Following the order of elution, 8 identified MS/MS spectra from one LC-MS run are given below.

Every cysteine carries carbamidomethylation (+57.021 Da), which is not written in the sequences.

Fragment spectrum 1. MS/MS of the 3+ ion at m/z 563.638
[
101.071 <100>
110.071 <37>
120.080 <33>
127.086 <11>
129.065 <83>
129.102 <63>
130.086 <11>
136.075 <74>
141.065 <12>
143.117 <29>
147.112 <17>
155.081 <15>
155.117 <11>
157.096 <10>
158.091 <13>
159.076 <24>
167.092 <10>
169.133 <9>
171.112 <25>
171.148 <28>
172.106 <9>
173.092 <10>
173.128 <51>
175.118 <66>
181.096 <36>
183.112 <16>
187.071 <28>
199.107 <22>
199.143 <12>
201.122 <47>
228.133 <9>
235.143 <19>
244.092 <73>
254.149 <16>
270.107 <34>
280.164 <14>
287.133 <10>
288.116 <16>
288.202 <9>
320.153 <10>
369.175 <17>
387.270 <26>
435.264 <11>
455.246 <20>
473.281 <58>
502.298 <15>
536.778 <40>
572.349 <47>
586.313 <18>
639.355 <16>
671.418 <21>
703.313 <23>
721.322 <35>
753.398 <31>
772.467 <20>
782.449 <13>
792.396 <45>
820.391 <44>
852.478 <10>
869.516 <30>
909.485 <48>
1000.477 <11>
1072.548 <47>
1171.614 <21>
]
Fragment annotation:
y1 +R	175.118
y5	473.281
y6 +V	572.349
y7 +V	671.418
y8 +T	772.467
y9 +P	869.516
y9++	435.264
b6	721.322
b7 +V	820.391
y1-NH3	158.091
b6-H2O	703.313
b9-H2O	1000.477
a7	792.396
int VGA	228.133
int EAS-H2O	270.107
int EAS	288.116
immonium Y	136.075
Possible peptides:
#1 NRYEASVPTVVGAVAR (0.90)
Bonds covered: 7 of 15; Measured neutral mass: 1687.892 Da
Probable co-eluting peptide: GADATVVYGVNHDVLR/3 at m/z 562.62, with b2 129.065, b3 244.092, y2 288.202, y3 387.270, y4 502.298, y5 639.355, y6 753.398, y8 909.485, y9 1072.548, y10 1171.614

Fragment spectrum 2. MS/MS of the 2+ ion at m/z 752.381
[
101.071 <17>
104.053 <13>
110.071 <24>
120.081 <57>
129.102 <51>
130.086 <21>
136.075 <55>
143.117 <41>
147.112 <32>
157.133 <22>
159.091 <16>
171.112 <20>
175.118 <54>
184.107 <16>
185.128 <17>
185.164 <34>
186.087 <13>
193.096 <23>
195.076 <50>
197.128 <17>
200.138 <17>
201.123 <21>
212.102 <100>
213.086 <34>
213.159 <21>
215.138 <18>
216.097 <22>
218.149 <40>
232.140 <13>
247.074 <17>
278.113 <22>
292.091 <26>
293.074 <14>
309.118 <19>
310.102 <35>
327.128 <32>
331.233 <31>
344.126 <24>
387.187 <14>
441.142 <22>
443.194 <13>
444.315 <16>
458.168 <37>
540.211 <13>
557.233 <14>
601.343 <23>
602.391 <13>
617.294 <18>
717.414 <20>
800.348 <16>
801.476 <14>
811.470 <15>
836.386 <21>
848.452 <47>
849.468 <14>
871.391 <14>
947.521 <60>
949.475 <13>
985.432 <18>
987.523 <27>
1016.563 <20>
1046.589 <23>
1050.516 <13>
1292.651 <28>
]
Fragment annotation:
y1 +K	147.112
y2 +A	218.149
y3 +I	331.233
y4 +I	444.315
y6 +SA	602.391
y7 +D	717.414
y8 +M	848.452
y9 +V	947.521
y10 +V	1046.589
y12 +DM	1292.651
b2 +NP	212.102
b3 +D	327.128
b4 +M	458.168
b5 +V	557.233
y1-H2O	129.102
y1-NH3	130.086
y2-H2O	200.138
y2-NH3	201.123
b2-NH3	195.076
b3-H2O	309.118
b3-NH3	310.102
b4-NH3	441.142
b5-NH3	540.211
a2	184.107
int AI-CO	157.133
int AI	185.128
int PD	213.086
int DM	247.074
int PDM	344.126
int DSAI	387.187
int PDMV	443.194
immonium M	104.053
Possible peptides:
#1 NPDMVVMDSAIIAK (0.99)
Bonds covered: 11 of 13; Measured neutral mass: 1502.747 Da

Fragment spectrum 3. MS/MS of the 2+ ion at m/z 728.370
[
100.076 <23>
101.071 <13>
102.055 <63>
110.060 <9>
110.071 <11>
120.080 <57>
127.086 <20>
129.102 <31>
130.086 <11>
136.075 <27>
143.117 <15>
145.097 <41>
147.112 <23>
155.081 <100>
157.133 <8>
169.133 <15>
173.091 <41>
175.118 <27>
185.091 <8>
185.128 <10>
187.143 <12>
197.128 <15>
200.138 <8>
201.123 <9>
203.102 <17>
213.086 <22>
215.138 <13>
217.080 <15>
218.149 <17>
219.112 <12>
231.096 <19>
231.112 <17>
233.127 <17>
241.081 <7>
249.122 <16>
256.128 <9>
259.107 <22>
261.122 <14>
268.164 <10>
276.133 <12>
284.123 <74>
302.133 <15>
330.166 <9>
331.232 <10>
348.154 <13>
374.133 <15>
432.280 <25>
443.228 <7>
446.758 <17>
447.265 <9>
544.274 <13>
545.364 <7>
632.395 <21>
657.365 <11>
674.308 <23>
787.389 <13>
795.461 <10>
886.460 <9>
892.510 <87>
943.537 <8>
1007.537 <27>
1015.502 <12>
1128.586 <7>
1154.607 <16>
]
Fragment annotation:
y1 +K	147.112
y2 +A	218.149
y3 +L	331.232
y4 +T	432.280
y5 +L	545.364
y6 +S	632.395
y7 +Y	795.461
y8 +P	892.510
y8++	446.758
y9 +D	1007.537
y10 +F	1154.607
b2 +AT	173.091
b3 +E	302.133
y1-H2O	129.102
y1-NH3	130.086
y2-H2O	200.138
y2-NH3	201.123
b2-H2O	155.081
b3-H2O	284.123
a2	145.097
int LA-CO	157.133
int DP-CO	185.091
int LA	185.128
int LT-CO	187.143
int LT-H2O	197.128
int TE-CO	203.102
int DP	213.086
int LT	215.138
int TE	231.096
int PY-CO	233.127
int PY	261.122
int PYS	348.154
immonium E	102.055
immonium F	120.080
immonium Y	136.075
Possible peptides:
#1 ATEFDPYSLTLAK (0.99)
Bonds covered: 11 of 12; Measured neutral mass: 1454.725 Da

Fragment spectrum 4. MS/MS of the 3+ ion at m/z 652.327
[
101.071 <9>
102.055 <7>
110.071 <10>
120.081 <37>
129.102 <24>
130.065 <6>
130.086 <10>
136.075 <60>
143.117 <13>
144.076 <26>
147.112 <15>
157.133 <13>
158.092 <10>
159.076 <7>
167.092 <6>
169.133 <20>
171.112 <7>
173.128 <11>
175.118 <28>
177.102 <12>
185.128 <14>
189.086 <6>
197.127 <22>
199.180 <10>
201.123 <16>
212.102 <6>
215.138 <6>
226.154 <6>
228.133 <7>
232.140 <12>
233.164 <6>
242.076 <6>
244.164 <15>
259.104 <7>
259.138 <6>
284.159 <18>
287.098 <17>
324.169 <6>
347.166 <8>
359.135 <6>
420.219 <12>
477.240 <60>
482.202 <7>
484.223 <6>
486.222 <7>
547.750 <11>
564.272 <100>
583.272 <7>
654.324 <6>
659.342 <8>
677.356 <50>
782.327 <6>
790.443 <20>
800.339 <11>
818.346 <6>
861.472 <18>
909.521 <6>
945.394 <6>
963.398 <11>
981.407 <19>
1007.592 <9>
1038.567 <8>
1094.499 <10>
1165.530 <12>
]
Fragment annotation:
y1 +R	175.118
y4 +GST	420.219
y5 +G	477.240
y6 +S	564.272
y7 +L	677.356
y8 +L	790.443
y9 +A	861.472
b9	818.346
b10 +Y	981.407
b11 +L	1094.499
b12 +A	1165.530
y1-NH3	158.092
y2-NH3	259.138
y7-H2O	659.342
b9-H2O	800.339
b10-H2O	963.398
int LA-CO	157.133
int SA	159.076
int LS-CO	173.128
int LA	185.128
int TS	189.086
int LS	201.123
immonium E	102.055
immonium Y	136.075
Possible peptides:
#1 APTSAESSSYLALLSGGSTR (0.90)
Bonds covered: 9 of 19; Measured neutral mass: 1953.959 Da

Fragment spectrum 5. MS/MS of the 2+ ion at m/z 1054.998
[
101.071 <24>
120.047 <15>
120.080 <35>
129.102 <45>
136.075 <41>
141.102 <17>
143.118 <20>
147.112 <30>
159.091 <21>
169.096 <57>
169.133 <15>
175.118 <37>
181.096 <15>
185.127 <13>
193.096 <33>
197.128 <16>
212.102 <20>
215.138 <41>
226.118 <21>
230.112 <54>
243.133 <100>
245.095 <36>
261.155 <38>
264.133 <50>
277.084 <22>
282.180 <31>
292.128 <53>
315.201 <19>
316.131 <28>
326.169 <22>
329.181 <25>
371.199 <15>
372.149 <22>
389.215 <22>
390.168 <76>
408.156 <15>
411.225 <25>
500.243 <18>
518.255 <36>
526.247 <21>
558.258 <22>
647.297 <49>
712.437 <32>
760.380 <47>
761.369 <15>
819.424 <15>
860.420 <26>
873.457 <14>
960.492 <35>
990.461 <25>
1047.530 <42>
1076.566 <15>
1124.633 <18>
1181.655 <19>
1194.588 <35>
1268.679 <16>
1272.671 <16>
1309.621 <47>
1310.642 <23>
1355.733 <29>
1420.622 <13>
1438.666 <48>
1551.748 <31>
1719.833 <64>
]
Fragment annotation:
y1 +K	147.112
y2 +N	261.155
y3 +Q	389.215
y4 +E	518.255
y5 +E	647.297
y6 +L	760.380
y7 +L	873.457
y8 +S	960.492
y9 +S	1047.530
y10 +F	1194.588
y11 +D	1309.621
y12 +E	1438.666
y13 +L	1551.748
y15 +PA	1719.833
y15++	860.420
b2 +LE	243.133
b3 +M[+15.9949]	390.168
b5 +PA	558.258
y1-H2O	129.102
y3-H2O	371.199
y4-H2O	500.243
b3-CH4SO	326.169
a2	215.138
int PA-CO	141.102
int PA	169.096
int AL	185.127
int M[+15.9949]P	245.095
int EM[+15.9949]	277.084
int PAL	282.180
int M[+15.9949]PA	316.131
int EQN	372.149
int PALE	411.225
int PALED	526.247
immonium Q	101.071
immonium F	120.080
Possible peptides:
#1 LEM[+15.9949]PALEDFSSLLEEQNK (0.90)
Bonds covered: 15 of 17; Measured neutral mass: 2107.981 Da

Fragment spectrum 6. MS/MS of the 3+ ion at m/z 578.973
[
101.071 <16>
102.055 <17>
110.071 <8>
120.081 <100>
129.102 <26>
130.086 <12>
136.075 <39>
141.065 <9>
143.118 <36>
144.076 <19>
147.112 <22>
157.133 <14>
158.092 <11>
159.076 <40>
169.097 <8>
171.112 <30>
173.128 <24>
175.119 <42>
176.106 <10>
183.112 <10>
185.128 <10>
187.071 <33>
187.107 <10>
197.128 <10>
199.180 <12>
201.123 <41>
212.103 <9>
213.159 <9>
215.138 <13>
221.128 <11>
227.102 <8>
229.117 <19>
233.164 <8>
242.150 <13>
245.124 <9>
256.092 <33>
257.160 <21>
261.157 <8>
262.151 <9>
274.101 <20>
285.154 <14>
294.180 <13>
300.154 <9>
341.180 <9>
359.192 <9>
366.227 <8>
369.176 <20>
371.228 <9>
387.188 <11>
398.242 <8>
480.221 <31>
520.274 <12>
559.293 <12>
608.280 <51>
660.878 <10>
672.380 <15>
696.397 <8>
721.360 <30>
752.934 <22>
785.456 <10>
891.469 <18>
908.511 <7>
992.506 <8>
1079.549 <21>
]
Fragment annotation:
y1 +R	175.119
y2 +S	262.151
y4 +SM	480.221
y5 +Q	608.280
y6 +L	721.360
y8 +GL	891.469
y10 +ST	1079.549
b2 +DA	187.071
b3 +S	274.101
b4 +L	387.188
y1-NH3	158.092
y2-NH3	245.124
b3-H2O	256.092
b4-H2O	369.176
a2	159.076
a4	359.192
int ASLV	371.228
immonium Q	101.071
Possible peptides:
#1 DASLVAVSTGLLQSMSR (0.99)
Bonds covered: 10 of 16; Measured neutral mass: 1733.897 Da

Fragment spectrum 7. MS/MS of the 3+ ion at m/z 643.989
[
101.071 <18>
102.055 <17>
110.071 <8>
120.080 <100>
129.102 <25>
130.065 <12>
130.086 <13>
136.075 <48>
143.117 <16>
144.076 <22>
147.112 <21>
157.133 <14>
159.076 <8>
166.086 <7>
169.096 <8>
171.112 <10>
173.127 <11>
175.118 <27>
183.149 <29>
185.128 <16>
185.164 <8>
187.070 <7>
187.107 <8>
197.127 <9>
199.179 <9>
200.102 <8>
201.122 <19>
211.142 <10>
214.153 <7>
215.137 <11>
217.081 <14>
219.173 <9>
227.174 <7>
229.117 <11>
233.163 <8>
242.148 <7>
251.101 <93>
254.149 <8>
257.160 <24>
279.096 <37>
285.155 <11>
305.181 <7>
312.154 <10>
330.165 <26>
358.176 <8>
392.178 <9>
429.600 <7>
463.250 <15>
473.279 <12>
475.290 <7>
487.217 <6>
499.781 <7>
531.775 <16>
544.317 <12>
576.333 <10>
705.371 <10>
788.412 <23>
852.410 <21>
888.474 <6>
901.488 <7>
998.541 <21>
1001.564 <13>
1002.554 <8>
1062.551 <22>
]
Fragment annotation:
y1 +K	147.112
y3 +SA	305.181
y5 +GT	463.250
y6 +L	576.333
y7 +E	705.371
y8 +M[+15.9949]	852.410
y10 +PI	1062.551
y10++	531.775
b2 +DY	279.096
b3 +L	392.178
y1-H2O	129.102
y1-NH3	130.086
y2-NH3	201.122
y8-CH4SO	788.412
y9-CH4SO	901.488
y10-CH4SO	998.541
a2	251.101
int LG-CO	143.117
int GT	159.076
int LG	171.112
int PI-CO	183.149
int LT-H2O	197.127
int PI	211.142
int LT	215.137
int TD	217.081
int DL	229.117
int LTD-H2O	312.154
int LTD	330.165
int PIM[+15.9949]	358.176
int PIM[+15.9949]E	487.217
immonium E	102.055
immonium F	120.080
immonium Y	136.075
Possible peptides:
#1 DYLTDLFPIM[+15.9949]ELGTSAK (0.99)
Bonds covered: 9 of 16; Measured neutral mass: 1928.945 Da

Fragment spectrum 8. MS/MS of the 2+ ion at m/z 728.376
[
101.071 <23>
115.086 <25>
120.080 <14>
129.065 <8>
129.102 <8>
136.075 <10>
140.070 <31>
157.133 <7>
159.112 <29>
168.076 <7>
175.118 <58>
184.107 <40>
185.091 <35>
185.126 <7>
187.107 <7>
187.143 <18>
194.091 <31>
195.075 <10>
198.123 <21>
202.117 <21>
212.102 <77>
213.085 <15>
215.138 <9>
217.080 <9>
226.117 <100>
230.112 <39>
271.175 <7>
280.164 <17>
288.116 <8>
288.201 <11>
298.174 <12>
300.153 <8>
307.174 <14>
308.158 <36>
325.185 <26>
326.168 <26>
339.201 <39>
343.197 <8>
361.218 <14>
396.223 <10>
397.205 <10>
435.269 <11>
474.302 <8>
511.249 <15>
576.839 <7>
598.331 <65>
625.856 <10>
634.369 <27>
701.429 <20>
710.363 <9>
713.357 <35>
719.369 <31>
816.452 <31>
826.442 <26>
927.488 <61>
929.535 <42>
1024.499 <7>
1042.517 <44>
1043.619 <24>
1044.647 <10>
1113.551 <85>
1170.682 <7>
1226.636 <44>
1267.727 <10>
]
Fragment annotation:
y1 +R	175.118
y2 +L	288.201
y3 +F	435.269
y4 +Y	598.331
y5 +D	713.357
y6 +L	826.442
y7 +T	927.488
y8 +D	1042.517
y9 +A	1113.551
y10 +I	1226.636
b2 +QT	230.112
b3 +I	343.197
y2-NH3	271.175
y8-H2O	1024.499
b2-H2O	212.102
b2-NH3	213.085
b3-H2O	325.185
b3-NH3	326.168
b4-H2O	396.223
b4-NH3	397.205
b5-H2O	511.249
a1	101.071
a2	202.117
prec-H2O++	719.369
int IA-CO	157.133
int IA	185.126
int TI-CO	187.143
int TI	215.138
int DT	217.080
int ADT	288.116
int IAD	300.153
immonium F	120.080
immonium Y	136.075
Possible peptides:
#1 QTIADTLDYFLR (0.99)
Bonds covered: 10 of 11; Measured neutral mass: 1454.737 Da

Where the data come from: Proteins were subjected to digestion with trypsin. Instrument used: Q Exactive HF. Fragmentation used: HCD.